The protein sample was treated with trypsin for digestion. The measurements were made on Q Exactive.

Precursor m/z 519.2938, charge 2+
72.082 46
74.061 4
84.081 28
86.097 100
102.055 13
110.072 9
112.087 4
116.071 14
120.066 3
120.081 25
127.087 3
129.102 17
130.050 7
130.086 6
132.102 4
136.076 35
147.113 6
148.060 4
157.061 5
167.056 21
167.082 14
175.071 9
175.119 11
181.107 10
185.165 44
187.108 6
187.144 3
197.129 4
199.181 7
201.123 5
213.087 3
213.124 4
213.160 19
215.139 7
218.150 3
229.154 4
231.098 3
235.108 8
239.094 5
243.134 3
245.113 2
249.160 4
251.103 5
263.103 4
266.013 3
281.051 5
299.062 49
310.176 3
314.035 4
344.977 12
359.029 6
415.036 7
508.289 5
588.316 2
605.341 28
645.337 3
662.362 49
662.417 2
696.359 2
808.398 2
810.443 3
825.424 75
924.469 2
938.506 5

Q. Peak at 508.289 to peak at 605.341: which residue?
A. For a gap of 97.052, the match is proline (P), with residue mass 97.053.

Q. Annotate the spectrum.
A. 175.119 y1, 508.289 y4, 605.341 y5, 662.362 y6, 825.424 y7, 938.506 y8, 213.160 b2, 588.316 y5-NH3, 645.337 y6-NH3, 808.398 y7-NH3, 185.165 a2, 235.108 int SF, 72.082 immonium V, 86.097 immonium L/I, 112.087 immonium R-NH3, 120.081 immonium F, 136.076 immonium Y

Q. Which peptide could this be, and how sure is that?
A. VLYGPSFVR
Conf.: high